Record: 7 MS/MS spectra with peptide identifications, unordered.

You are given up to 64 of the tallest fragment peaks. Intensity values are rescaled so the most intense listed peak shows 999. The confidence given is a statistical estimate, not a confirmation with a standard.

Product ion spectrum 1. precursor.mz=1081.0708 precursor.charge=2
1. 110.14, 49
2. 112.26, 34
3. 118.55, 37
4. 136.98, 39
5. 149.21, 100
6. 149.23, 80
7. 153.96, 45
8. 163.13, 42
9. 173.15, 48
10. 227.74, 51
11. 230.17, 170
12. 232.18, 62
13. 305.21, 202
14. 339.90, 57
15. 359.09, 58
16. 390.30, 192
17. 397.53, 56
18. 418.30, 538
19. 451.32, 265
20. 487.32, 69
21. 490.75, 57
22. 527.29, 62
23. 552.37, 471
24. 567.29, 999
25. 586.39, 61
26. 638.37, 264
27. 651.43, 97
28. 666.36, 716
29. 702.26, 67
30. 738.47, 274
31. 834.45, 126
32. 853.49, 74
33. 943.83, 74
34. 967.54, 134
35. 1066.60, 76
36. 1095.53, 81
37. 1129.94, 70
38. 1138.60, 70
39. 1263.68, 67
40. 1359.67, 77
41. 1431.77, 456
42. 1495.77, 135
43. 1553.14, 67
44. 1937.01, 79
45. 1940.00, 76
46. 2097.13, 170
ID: [+304.2071]-LC[+45.9877]VPAM[+15.9949]NVNDSVTK[+304.2071] (highly likely)
Precursor neutral mass: 2160.127 Da
Labelled peaks:
1. 110.14, 49 (unassigned)
2. 112.26, 34 (unassigned)
3. 118.55, 37 (unassigned)
4. 136.98, 39 (unassigned)
5. 149.21, 100 (unassigned)
6. 149.23, 80 (unassigned)
7. 153.96, 45 (unassigned)
8. 163.13, 42 (unassigned)
9. 173.15, 48 (unassigned)
10. 227.74, 51 (unassigned)
11. 230.17, 170 (unassigned)
12. 232.18, 62 (unassigned)
13. 305.21, 202 (cleaved tag)
14. 339.90, 57 (unassigned)
15. 359.09, 58 (unassigned)
16. 390.30, 192 (a(1))
17. 397.53, 56 (unassigned)
18. 418.30, 538 (b(1))
19. 451.32, 265 (y(1))
20. 487.32, 69 (unassigned)
21. 490.75, 57 (unassigned)
22. 527.29, 62 (unassigned)
23. 552.37, 471 (y(2))
24. 567.29, 999 (b(2))
25. 586.39, 61 (unassigned)
26. 638.37, 264 (a(3))
27. 651.43, 97 (y(3))
28. 666.36, 716 (b(3))
29. 702.26, 67 (unassigned)
30. 738.47, 274 (y(4))
31. 834.45, 126 (b(5))
32. 853.49, 74 (y(5))
33. 943.83, 74 (unassigned)
34. 967.54, 134 (y(6))
35. 1066.60, 76 (y(7))
36. 1095.53, 81 (b(7))
37. 1129.94, 70 (unassigned)
38. 1138.60, 70 (unassigned)
39. 1263.68, 67 (y(9)-CH4SO)
40. 1359.67, 77 (b(10)-CH4SO)
41. 1431.77, 456 (y(11)-CH4SO)
42. 1495.77, 135 (y(11))
43. 1553.14, 67 (unassigned)
44. 1937.01, 79 (unassigned)
45. 1940.00, 76 (unassigned)
46. 2097.13, 170 (unassigned)

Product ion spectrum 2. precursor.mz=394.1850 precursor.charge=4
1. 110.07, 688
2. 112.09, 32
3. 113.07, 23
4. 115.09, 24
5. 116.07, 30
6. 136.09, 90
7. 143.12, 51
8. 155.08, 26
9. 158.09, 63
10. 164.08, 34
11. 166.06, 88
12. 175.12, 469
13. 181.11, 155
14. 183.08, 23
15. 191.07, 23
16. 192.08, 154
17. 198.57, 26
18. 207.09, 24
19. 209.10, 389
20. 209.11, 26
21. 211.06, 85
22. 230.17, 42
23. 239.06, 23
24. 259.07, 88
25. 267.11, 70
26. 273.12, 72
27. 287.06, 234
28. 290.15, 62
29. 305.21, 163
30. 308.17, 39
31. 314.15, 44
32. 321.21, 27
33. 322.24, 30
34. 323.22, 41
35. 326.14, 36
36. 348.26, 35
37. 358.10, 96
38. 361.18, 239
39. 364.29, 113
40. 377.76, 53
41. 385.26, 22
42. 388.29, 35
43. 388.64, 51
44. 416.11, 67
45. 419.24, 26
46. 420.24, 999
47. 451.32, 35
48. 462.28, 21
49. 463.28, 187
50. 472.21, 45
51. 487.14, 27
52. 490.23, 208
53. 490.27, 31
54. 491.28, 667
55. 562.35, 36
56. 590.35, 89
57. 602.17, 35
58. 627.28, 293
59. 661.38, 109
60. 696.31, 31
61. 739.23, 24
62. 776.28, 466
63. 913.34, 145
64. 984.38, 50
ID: [+304.2071]-DAVAHC[+45.9877]HEADR (highly likely)
Precursor neutral mass: 1572.711 Da
Labelled peaks:
1. 110.07, 688 (H immonium)
2. 112.09, 32 (R-NH3 immonium)
3. 113.07, 23 (unassigned)
4. 115.09, 24 (unassigned)
5. 116.07, 30 (unassigned)
6. 136.09, 90 (unassigned)
7. 143.12, 51 (unassigned)
8. 155.08, 26 (unassigned)
9. 158.09, 63 (y(1)-NH3)
10. 164.08, 34 (unassigned)
11. 166.06, 88 (unassigned)
12. 175.12, 469 (y(1))
13. 181.11, 155 (internal AH-CO)
14. 183.08, 23 (unassigned)
15. 191.07, 23 (unassigned)
16. 192.08, 154 (unassigned)
17. 198.57, 26 (unassigned)
18. 207.09, 24 (unassigned)
19. 209.10, 389 (internal AH)
20. 209.11, 26 (unassigned)
21. 211.06, 85 (unassigned)
22. 230.17, 42 (unassigned)
23. 239.06, 23 (unassigned)
24. 259.07, 88 (internal HC[+45.9877]-CO)
25. 267.11, 70 (internal HE)
26. 273.12, 72 (y(2)-NH3)
27. 287.06, 234 (internal HC[+45.9877])
28. 290.15, 62 (y(2))
29. 305.21, 163 (cleaved tag)
30. 308.17, 39 (internal VAH)
31. 314.15, 44 (y(5)^2)
32. 321.21, 27 (unassigned)
33. 322.24, 30 (unassigned)
34. 323.22, 41 (unassigned)
35. 326.14, 36 (unassigned)
36. 348.26, 35 (unassigned)
37. 358.10, 96 (internal AHC[+45.9877])
38. 361.18, 239 (y(3))
39. 364.29, 113 (unassigned)
40. 377.76, 53 (unassigned)
41. 385.26, 22 (unassigned)
42. 388.29, 35 (unassigned)
43. 388.64, 51 (y(6)^2)
44. 416.11, 67 (internal C[+45.9877]HE)
45. 419.24, 26 (unassigned)
46. 420.24, 999 (b(1))
47. 451.32, 35 (unassigned)
48. 462.28, 21 (unassigned)
49. 463.28, 187 (a(2))
50. 472.21, 45 (y(4)-H2O)
51. 487.14, 27 (internal C[+45.9877]HEA)
52. 490.23, 208 (y(4))
53. 490.27, 31 (unassigned)
54. 491.28, 667 (b(2))
55. 562.35, 36 (a(3))
56. 590.35, 89 (b(3))
57. 602.17, 35 (unassigned)
58. 627.28, 293 (y(5))
59. 661.38, 109 (b(4))
60. 696.31, 31 (unassigned)
61. 739.23, 24 (unassigned)
62. 776.28, 466 (y(6))
63. 913.34, 145 (y(7))
64. 984.38, 50 (y(8))

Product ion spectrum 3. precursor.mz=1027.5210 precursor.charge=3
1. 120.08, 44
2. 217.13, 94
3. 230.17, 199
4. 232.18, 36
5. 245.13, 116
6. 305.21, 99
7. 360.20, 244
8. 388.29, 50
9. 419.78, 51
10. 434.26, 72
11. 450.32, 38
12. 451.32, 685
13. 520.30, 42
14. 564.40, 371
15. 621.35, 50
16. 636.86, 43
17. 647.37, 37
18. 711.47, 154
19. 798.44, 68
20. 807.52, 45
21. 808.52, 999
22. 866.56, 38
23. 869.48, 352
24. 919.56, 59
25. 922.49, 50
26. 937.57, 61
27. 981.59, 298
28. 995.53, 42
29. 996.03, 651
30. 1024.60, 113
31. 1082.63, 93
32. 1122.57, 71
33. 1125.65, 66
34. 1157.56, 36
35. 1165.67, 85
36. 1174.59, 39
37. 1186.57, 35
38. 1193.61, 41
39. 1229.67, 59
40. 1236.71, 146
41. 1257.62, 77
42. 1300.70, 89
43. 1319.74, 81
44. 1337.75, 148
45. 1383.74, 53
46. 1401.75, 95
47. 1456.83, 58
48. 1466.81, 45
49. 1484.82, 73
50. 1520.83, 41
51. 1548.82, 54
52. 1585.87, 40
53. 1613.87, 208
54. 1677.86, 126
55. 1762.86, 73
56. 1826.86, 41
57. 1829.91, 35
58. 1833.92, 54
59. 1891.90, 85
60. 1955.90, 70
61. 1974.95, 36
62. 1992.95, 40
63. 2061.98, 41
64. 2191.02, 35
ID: [+304.2071]-EK[+304.2071]DTM[+15.9949]ATFEC[+45.9877]ETSEPFIK[+304.2071] (highly likely)
Precursor neutral mass: 3079.541 Da
Labelled peaks:
1. 120.08, 44 (F immonium)
2. 217.13, 94 (internal PF-CO)
3. 230.17, 199 (unassigned)
4. 232.18, 36 (unassigned)
5. 245.13, 116 (internal PF)
6. 305.21, 99 (cleaved tag)
7. 360.20, 244 (unassigned)
8. 388.29, 50 (unassigned)
9. 419.78, 51 (unassigned)
10. 434.26, 72 (b(1))
11. 450.32, 38 (unassigned)
12. 451.32, 685 (y(1))
13. 520.30, 42 (unassigned)
14. 564.40, 371 (y(2))
15. 621.35, 50 (unassigned)
16. 636.86, 43 (unassigned)
17. 647.37, 37 (unassigned)
18. 711.47, 154 (y(3))
19. 798.44, 68 (unassigned)
20. 807.52, 45 (unassigned)
21. 808.52, 999 (y(4))
22. 866.56, 38 (b(2))
23. 869.48, 352 (unassigned)
24. 919.56, 59 (y(5)-H2O)
25. 922.49, 50 (unassigned)
26. 937.57, 61 (y(5))
27. 981.59, 298 (b(3))
28. 995.53, 42 (unassigned)
29. 996.03, 651 (unassigned)
30. 1024.60, 113 (y(6))
31. 1082.63, 93 (b(4))
32. 1122.57, 71 (unassigned)
33. 1125.65, 66 (y(7))
34. 1157.56, 36 (unassigned)
35. 1165.67, 85 (b(5)-CH4SO)
36. 1174.59, 39 (unassigned)
37. 1186.57, 35 (unassigned)
38. 1193.61, 41 (unassigned)
39. 1229.67, 59 (b(5))
40. 1236.71, 146 (b(6)-CH4SO)
41. 1257.62, 77 (unassigned)
42. 1300.70, 89 (b(6))
43. 1319.74, 81 (unassigned)
44. 1337.75, 148 (b(7)-CH4SO)
45. 1383.74, 53 (b(7)-H2O)
46. 1401.75, 95 (b(7))
47. 1456.83, 58 (unassigned)
48. 1466.81, 45 (unassigned)
49. 1484.82, 73 (b(8)-CH4SO)
50. 1520.83, 41 (a(8))
51. 1548.82, 54 (b(8))
52. 1585.87, 40 (unassigned)
53. 1613.87, 208 (b(9)-CH4SO)
54. 1677.86, 126 (b(9))
55. 1762.86, 73 (b(10)-CH4SO)
56. 1826.86, 41 (b(10))
57. 1829.91, 35 (unassigned)
58. 1833.92, 54 (unassigned)
59. 1891.90, 85 (b(11)-CH4SO)
60. 1955.90, 70 (b(11))
61. 1974.95, 36 (unassigned)
62. 1992.95, 40 (b(12)-CH4SO)
63. 2061.98, 41 (unassigned)
64. 2191.02, 35 (unassigned)

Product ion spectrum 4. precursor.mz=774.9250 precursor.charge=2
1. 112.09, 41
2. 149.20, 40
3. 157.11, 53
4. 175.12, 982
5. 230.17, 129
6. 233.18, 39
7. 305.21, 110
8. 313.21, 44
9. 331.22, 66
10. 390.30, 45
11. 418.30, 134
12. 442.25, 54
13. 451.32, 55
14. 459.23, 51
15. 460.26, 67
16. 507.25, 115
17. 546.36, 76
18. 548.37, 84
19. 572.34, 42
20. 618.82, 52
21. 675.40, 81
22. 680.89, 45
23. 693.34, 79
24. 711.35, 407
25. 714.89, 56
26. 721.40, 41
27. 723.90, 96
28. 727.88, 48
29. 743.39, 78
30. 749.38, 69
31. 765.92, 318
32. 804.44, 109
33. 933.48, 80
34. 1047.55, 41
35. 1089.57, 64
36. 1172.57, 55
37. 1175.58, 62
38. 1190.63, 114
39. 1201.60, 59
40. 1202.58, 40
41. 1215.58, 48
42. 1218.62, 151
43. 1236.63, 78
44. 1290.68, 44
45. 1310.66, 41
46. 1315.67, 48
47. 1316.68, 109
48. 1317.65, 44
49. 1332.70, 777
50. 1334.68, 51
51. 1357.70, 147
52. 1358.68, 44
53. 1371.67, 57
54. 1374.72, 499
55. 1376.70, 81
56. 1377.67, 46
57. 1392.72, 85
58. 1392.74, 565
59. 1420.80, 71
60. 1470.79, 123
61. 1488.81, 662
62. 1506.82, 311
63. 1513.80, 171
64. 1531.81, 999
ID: (+304.21)-LQEEERERR (almost certain)
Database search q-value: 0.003
Precursor neutral mass: 1547.835 Da
Labelled peaks:
1. 112.09, 41 (R-NH3 immonium)
2. 149.20, 40 (unassigned)
3. 157.11, 53 (y(1)-H2O)
4. 175.12, 982 (y(1))
5. 230.17, 129 (unassigned)
6. 233.18, 39 (unassigned)
7. 305.21, 110 (cleaved tag)
8. 313.21, 44 (y(2)-H2O)
9. 331.22, 66 (y(2))
10. 390.30, 45 (a(1))
11. 418.30, 134 (b(1))
12. 442.25, 54 (y(3)-H2O)
13. 451.32, 55 (unassigned)
14. 459.23, 51 (unassigned)
15. 460.26, 67 (y(3))
16. 507.25, 115 (unassigned)
17. 546.36, 76 (b(2))
18. 548.37, 84 (unassigned)
19. 572.34, 42 (unassigned)
20. 618.82, 52 (unassigned)
21. 675.40, 81 (b(3))
22. 680.89, 45 (unassigned)
23. 693.34, 79 (unassigned)
24. 711.35, 407 (unassigned)
25. 714.89, 56 (unassigned)
26. 721.40, 41 (unassigned)
27. 723.90, 96 (unassigned)
28. 727.88, 48 (unassigned)
29. 743.39, 78 (unassigned)
30. 749.38, 69 (unassigned)
31. 765.92, 318 (precursor-H2O^2)
32. 804.44, 109 (b(4))
33. 933.48, 80 (b(5))
34. 1047.55, 41 (unassigned)
35. 1089.57, 64 (b(6))
36. 1172.57, 55 (unassigned)
37. 1175.58, 62 (unassigned)
38. 1190.63, 114 (a(7))
39. 1201.60, 59 (b(7)-NH3)
40. 1202.58, 40 (unassigned)
41. 1215.58, 48 (unassigned)
42. 1218.62, 151 (b(7))
43. 1236.63, 78 (unassigned)
44. 1290.68, 44 (unassigned)
45. 1310.66, 41 (unassigned)
46. 1315.67, 48 (unassigned)
47. 1316.68, 109 (unassigned)
48. 1317.65, 44 (unassigned)
49. 1332.70, 777 (unassigned)
50. 1334.68, 51 (unassigned)
51. 1357.70, 147 (b(8)-NH3)
52. 1358.68, 44 (unassigned)
53. 1371.67, 57 (unassigned)
54. 1374.72, 499 (b(8))
55. 1376.70, 81 (unassigned)
56. 1377.67, 46 (unassigned)
57. 1392.72, 85 (unassigned)
58. 1392.74, 565 (unassigned)
59. 1420.80, 71 (unassigned)
60. 1470.79, 123 (unassigned)
61. 1488.81, 662 (unassigned)
62. 1506.82, 311 (unassigned)
63. 1513.80, 171 (unassigned)
64. 1531.81, 999 (unassigned)

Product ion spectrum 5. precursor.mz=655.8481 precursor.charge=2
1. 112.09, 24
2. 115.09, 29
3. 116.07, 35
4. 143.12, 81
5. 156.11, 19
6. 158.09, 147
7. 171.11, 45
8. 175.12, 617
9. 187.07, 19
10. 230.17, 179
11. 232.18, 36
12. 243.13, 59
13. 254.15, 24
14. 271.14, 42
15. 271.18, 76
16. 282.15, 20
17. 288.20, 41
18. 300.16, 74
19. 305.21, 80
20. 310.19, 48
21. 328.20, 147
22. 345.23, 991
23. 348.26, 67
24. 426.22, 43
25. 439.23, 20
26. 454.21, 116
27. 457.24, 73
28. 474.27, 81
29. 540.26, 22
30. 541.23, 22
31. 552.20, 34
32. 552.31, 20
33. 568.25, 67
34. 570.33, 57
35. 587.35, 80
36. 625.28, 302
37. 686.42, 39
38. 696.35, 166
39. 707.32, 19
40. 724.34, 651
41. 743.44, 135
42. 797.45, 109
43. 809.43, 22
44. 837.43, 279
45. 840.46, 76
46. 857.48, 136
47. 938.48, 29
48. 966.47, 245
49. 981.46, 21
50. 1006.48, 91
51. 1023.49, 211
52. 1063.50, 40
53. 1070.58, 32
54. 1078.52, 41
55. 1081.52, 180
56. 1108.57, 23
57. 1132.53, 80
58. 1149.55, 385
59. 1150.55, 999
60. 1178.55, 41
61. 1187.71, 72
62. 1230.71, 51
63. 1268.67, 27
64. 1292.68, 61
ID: [+304.2071]-C[+45.9877]NGVLEGIR (highly likely)
Precursor neutral mass: 1309.682 Da
Labelled peaks:
1. 112.09, 24 (R-NH3 immonium)
2. 115.09, 29 (unassigned)
3. 116.07, 35 (unassigned)
4. 143.12, 81 (internal GI-CO)
5. 156.11, 19 (unassigned)
6. 158.09, 147 (y(1)-NH3)
7. 171.11, 45 (internal GI)
8. 175.12, 617 (y(1))
9. 187.07, 19 (internal EG)
10. 230.17, 179 (unassigned)
11. 232.18, 36 (unassigned)
12. 243.13, 59 (internal LE)
13. 254.15, 24 (unassigned)
14. 271.14, 42 (internal NGV)
15. 271.18, 76 (y(2)-NH3)
16. 282.15, 20 (internal LEG-H2O)
17. 288.20, 41 (y(2))
18. 300.16, 74 (internal LEG)
19. 305.21, 80 (cleaved tag)
20. 310.19, 48 (unassigned)
21. 328.20, 147 (y(3)-NH3)
22. 345.23, 991 (y(3))
23. 348.26, 67 (unassigned)
24. 426.22, 43 (a(1))
25. 439.23, 20 (unassigned)
26. 454.21, 116 (b(1))
27. 457.24, 73 (y(4)-NH3)
28. 474.27, 81 (y(4))
29. 540.26, 22 (a(2))
30. 541.23, 22 (unassigned)
31. 552.20, 34 (unassigned)
32. 552.31, 20 (unassigned)
33. 568.25, 67 (b(2))
34. 570.33, 57 (y(5)-NH3)
35. 587.35, 80 (y(5))
36. 625.28, 302 (b(3))
37. 686.42, 39 (y(6))
38. 696.35, 166 (a(4))
39. 707.32, 19 (b(4)-NH3)
40. 724.34, 651 (b(4))
41. 743.44, 135 (y(7))
42. 797.45, 109 (unassigned)
43. 809.43, 22 (a(5))
44. 837.43, 279 (b(5))
45. 840.46, 76 (y(8)-NH3)
46. 857.48, 136 (y(8))
47. 938.48, 29 (a(6))
48. 966.47, 245 (b(6))
49. 981.46, 21 (unassigned)
50. 1006.48, 91 (unassigned)
51. 1023.49, 211 (b(7))
52. 1063.50, 40 (unassigned)
53. 1070.58, 32 (unassigned)
54. 1078.52, 41 (unassigned)
55. 1081.52, 180 (unassigned)
56. 1108.57, 23 (unassigned)
57. 1132.53, 80 (unassigned)
58. 1149.55, 385 (unassigned)
59. 1150.55, 999 (unassigned)
60. 1178.55, 41 (unassigned)
61. 1187.71, 72 (unassigned)
62. 1230.71, 51 (unassigned)
63. 1268.67, 27 (unassigned)
64. 1292.68, 61 (unassigned)

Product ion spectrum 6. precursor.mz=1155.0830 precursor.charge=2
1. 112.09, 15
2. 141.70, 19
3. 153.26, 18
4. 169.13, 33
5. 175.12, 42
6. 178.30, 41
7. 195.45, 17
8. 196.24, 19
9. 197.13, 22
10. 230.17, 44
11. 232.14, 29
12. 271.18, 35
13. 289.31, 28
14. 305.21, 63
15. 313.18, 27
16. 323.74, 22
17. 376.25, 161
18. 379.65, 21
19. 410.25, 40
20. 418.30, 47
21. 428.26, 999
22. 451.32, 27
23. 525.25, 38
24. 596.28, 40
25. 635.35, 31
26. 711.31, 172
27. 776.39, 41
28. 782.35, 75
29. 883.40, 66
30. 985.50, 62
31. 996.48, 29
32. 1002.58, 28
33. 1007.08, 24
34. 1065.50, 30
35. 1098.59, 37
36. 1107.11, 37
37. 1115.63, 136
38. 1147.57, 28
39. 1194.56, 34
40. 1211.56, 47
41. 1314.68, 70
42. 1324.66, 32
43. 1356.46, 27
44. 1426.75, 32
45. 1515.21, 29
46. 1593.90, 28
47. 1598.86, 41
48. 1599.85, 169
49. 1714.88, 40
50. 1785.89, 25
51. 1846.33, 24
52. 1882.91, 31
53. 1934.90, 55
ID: [+304.2071]-AC[+45.9877]ADATLSQITNNIDPVGR (highly likely)
Precursor neutral mass: 2308.151 Da
Labelled peaks:
1. 112.09, 15 (R-NH3 immonium)
2. 141.70, 19 (unassigned)
3. 153.26, 18 (unassigned)
4. 169.13, 33 (internal PV-CO)
5. 175.12, 42 (y(1))
6. 178.30, 41 (unassigned)
7. 195.45, 17 (unassigned)
8. 196.24, 19 (unassigned)
9. 197.13, 22 (internal PV)
10. 230.17, 44 (unassigned)
11. 232.14, 29 (y(2))
12. 271.18, 35 (unassigned)
13. 289.31, 28 (unassigned)
14. 305.21, 63 (cleaved tag)
15. 313.18, 27 (unassigned)
16. 323.74, 22 (unassigned)
17. 376.25, 161 (b(1))
18. 379.65, 21 (unassigned)
19. 410.25, 40 (y(4)-H2O)
20. 418.30, 47 (unassigned)
21. 428.26, 999 (y(4))
22. 451.32, 27 (unassigned)
23. 525.25, 38 (b(2))
24. 596.28, 40 (b(3))
25. 635.35, 31 (unassigned)
26. 711.31, 172 (b(4))
27. 776.39, 41 (unassigned)
28. 782.35, 75 (b(5))
29. 883.40, 66 (b(6))
30. 985.50, 62 (y(9))
31. 996.48, 29 (b(7))
32. 1002.58, 28 (unassigned)
33. 1007.08, 24 (unassigned)
34. 1065.50, 30 (b(8)-H2O)
35. 1098.59, 37 (y(10))
36. 1107.11, 37 (unassigned)
37. 1115.63, 136 (unassigned)
38. 1147.57, 28 (unassigned)
39. 1194.56, 34 (unassigned)
40. 1211.56, 47 (b(9))
41. 1314.68, 70 (unassigned)
42. 1324.66, 32 (b(10))
43. 1356.46, 27 (unassigned)
44. 1426.75, 32 (y(13))
45. 1515.21, 29 (unassigned)
46. 1593.90, 28 (unassigned)
47. 1598.86, 41 (y(15))
48. 1599.85, 169 (unassigned)
49. 1714.88, 40 (unassigned)
50. 1785.89, 25 (unassigned)
51. 1846.33, 24 (unassigned)
52. 1882.91, 31 (unassigned)
53. 1934.90, 55 (unassigned)

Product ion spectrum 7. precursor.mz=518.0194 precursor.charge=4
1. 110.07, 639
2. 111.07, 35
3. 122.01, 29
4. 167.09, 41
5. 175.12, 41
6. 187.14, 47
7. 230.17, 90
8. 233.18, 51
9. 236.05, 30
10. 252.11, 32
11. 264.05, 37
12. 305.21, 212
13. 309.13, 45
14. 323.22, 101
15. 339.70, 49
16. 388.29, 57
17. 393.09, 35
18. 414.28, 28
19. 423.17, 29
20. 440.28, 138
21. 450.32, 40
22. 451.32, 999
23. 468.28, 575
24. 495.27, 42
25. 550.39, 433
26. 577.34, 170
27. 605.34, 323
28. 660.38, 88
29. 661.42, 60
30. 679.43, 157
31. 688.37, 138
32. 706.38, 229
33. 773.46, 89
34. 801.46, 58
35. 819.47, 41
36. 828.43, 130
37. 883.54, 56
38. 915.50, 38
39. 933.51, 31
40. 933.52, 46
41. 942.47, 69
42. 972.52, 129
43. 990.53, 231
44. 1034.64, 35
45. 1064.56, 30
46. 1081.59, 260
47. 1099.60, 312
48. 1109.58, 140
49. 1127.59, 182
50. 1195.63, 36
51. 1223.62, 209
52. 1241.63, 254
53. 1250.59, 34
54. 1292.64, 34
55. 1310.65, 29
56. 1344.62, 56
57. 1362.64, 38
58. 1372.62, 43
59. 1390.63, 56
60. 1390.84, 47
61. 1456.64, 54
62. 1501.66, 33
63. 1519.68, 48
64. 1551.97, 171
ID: [+304.2071]-YHTINGHNC[+45.9877]EVK[+304.2071] (highly likely)
Precursor neutral mass: 2068.048 Da
Labelled peaks:
1. 110.07, 639 (H immonium)
2. 111.07, 35 (H immonium+i)
3. 122.01, 29 (unassigned)
4. 167.09, 41 (unassigned)
5. 175.12, 41 (unassigned)
6. 187.14, 47 (unassigned)
7. 230.17, 90 (unassigned)
8. 233.18, 51 (unassigned)
9. 236.05, 30 (internal NC[+45.9877]-CO)
10. 252.11, 32 (internal HN)
11. 264.05, 37 (internal NC[+45.9877])
12. 305.21, 212 (cleaved tag)
13. 309.13, 45 (internal NGH)
14. 323.22, 101 (unassigned)
15. 339.70, 49 (unassigned)
16. 388.29, 57 (unassigned)
17. 393.09, 35 (internal NC[+45.9877]E)
18. 414.28, 28 (unassigned)
19. 423.17, 29 (internal NGHN)
20. 440.28, 138 (a(1))
21. 450.32, 40 (unassigned)
22. 451.32, 999 (y(1))
23. 468.28, 575 (b(1))
24. 495.27, 42 (unassigned)
25. 550.39, 433 (y(2))
26. 577.34, 170 (a(2))
27. 605.34, 323 (b(2))
28. 660.38, 88 (unassigned)
29. 661.42, 60 (y(3)-H2O)
30. 679.43, 157 (y(3))
31. 688.37, 138 (b(3)-H2O)
32. 706.38, 229 (b(3))
33. 773.46, 89 (unassigned)
34. 801.46, 58 (b(4)-H2O)
35. 819.47, 41 (b(4))
36. 828.43, 130 (y(4))
37. 883.54, 56 (unassigned)
38. 915.50, 38 (b(5)-H2O)
39. 933.51, 31 (b(5))
40. 933.52, 46 (unassigned)
41. 942.47, 69 (y(5))
42. 972.52, 129 (b(6)-H2O)
43. 990.53, 231 (b(6))
44. 1034.64, 35 (unassigned)
45. 1064.56, 30 (unassigned)
46. 1081.59, 260 (unassigned)
47. 1099.60, 312 (a(7))
48. 1109.58, 140 (b(7)-H2O)
49. 1127.59, 182 (b(7))
50. 1195.63, 36 (unassigned)
51. 1223.62, 209 (b(8)-H2O)
52. 1241.63, 254 (b(8))
53. 1250.59, 34 (y(8))
54. 1292.64, 34 (unassigned)
55. 1310.65, 29 (unassigned)
56. 1344.62, 56 (unassigned)
57. 1362.64, 38 (a(9))
58. 1372.62, 43 (b(9)-H2O)
59. 1390.63, 56 (b(9))
60. 1390.84, 47 (unassigned)
61. 1456.64, 54 (unassigned)
62. 1501.66, 33 (b(10)-H2O)
63. 1519.68, 48 (b(10))
64. 1551.97, 171 (unassigned)

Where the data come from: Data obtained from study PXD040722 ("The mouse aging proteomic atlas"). The material is from Mus musculus. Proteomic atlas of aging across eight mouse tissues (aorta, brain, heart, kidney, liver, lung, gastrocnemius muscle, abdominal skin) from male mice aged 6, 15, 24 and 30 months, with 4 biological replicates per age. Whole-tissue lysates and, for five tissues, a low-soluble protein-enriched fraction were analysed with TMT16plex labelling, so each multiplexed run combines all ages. Protease for the digest: trypsin. MS used: Orbitrap Fusion Lumos.